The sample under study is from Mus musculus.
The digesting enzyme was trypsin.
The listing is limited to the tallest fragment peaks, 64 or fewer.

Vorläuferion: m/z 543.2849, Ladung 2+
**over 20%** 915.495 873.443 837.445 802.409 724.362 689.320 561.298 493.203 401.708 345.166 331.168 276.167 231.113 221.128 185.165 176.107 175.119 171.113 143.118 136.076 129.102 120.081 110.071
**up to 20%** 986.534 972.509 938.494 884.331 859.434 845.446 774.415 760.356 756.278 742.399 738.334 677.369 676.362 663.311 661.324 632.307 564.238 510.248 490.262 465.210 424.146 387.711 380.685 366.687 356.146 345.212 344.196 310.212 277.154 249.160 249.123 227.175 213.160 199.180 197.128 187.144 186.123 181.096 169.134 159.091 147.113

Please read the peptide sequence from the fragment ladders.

The neutral mass of the precursor (m/z 543.2849, 2+) is 1084.555 Da.

y ladder (C-terminus first), start = water + proton (19.018):
y1 175.119: +156.101 = R
y2 276.167: +101.048 = T
y4 490.262: +214.095 = possibly D + V (order not shown)
y5 561.298: +71.036 = A
y6 724.362: +163.064 = Y
y7 837.445: +113.083 = L/I
y8 938.494: +101.049 = T
Remaining mass between the last y ion and MH+: 147.07 = F

From these steps alone: FTLYA[gap 214.095]TR. L is written for L/I.

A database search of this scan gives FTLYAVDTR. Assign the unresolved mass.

214.095: VD, 214.095 by calculation
Peptide mass: 1084.555 Da (calculated).

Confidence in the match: 0.99
Annotated peaks:
276.167: y2
724.362: y6
120.081: immonium F
837.445: y7
561.298: y5
231.113: b2-H2O
221.128: a2
136.076: immonium Y
175.119: y1
249.123: b2
344.196: b3-H2O
490.262: y4
938.494: y8
677.369: b6-H2O